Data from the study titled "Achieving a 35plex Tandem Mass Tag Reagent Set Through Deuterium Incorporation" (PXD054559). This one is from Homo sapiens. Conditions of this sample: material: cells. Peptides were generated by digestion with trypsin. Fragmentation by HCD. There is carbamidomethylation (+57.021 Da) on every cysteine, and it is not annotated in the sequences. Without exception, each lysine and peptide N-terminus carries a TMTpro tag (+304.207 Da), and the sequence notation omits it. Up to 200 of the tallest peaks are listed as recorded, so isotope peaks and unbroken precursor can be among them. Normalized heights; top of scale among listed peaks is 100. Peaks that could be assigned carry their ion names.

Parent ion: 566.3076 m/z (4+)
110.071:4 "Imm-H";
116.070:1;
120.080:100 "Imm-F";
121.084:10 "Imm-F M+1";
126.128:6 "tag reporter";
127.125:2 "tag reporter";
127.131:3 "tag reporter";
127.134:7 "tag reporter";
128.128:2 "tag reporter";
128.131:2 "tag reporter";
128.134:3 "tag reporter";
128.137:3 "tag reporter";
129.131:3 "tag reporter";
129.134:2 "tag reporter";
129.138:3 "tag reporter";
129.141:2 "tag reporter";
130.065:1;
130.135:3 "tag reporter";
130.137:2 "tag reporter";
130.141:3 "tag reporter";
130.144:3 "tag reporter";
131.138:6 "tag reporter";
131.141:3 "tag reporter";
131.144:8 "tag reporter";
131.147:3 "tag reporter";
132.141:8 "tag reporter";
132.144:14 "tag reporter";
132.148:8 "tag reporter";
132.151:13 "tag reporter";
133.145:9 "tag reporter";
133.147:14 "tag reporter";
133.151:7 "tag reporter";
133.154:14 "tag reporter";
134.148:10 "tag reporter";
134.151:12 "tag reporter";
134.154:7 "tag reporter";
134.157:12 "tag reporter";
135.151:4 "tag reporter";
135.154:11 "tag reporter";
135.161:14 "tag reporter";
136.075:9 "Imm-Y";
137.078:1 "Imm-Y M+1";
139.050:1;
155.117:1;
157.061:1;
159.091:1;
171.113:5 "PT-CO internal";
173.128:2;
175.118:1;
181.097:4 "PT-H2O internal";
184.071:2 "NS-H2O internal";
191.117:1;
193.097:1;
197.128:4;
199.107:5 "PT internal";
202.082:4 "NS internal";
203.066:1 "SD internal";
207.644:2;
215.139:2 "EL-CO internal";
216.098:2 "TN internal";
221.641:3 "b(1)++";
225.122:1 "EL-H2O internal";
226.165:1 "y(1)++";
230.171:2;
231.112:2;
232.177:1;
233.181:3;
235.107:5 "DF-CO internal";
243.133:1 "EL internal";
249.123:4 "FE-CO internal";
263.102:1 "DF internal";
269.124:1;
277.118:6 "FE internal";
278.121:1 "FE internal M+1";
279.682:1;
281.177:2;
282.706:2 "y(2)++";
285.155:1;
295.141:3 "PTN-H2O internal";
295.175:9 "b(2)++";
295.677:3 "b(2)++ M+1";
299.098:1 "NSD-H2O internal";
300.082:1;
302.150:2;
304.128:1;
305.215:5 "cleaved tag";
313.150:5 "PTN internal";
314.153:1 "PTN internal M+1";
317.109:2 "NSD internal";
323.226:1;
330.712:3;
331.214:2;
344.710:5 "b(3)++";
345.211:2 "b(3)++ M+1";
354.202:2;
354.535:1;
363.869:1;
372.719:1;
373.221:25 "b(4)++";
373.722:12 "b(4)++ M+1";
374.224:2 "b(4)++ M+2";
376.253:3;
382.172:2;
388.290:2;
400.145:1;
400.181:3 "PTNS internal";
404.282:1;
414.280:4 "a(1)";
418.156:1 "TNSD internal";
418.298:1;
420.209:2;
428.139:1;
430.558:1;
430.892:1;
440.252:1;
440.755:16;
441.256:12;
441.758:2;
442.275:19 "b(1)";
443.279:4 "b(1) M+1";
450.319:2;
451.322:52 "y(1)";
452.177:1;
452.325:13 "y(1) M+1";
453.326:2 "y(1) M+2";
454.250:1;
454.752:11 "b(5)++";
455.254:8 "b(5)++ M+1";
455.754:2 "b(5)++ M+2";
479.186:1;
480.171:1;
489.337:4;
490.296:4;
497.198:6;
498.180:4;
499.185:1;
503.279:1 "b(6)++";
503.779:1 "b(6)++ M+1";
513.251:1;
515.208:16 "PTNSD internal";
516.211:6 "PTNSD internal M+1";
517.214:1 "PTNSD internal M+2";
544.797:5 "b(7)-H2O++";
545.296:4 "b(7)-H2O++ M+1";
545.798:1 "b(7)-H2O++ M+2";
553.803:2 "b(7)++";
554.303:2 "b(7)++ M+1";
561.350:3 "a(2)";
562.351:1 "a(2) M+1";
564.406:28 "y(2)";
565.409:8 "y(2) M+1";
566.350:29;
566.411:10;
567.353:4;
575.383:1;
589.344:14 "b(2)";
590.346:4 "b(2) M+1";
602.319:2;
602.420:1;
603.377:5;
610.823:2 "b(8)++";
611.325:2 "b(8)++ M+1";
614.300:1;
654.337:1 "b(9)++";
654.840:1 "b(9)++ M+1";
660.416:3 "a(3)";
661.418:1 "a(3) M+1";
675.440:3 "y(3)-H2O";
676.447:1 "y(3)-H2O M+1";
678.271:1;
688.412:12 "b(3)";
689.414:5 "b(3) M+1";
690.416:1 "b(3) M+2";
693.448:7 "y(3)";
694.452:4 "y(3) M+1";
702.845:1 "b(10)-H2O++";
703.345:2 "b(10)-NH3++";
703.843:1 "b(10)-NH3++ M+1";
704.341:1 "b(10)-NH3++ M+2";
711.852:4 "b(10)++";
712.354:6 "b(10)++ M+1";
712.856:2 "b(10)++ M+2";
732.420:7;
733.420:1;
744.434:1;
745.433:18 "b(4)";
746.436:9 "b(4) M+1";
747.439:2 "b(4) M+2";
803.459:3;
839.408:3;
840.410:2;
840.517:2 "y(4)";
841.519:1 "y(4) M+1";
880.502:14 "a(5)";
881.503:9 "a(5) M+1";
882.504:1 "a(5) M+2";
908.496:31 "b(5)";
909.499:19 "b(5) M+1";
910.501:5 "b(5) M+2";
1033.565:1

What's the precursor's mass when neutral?
2261.201 Da, calculated as (m/z − 1.00728) × 4.

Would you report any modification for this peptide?
Nope.

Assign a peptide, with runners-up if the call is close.
1. HFVGYPTNSDFELK: 99%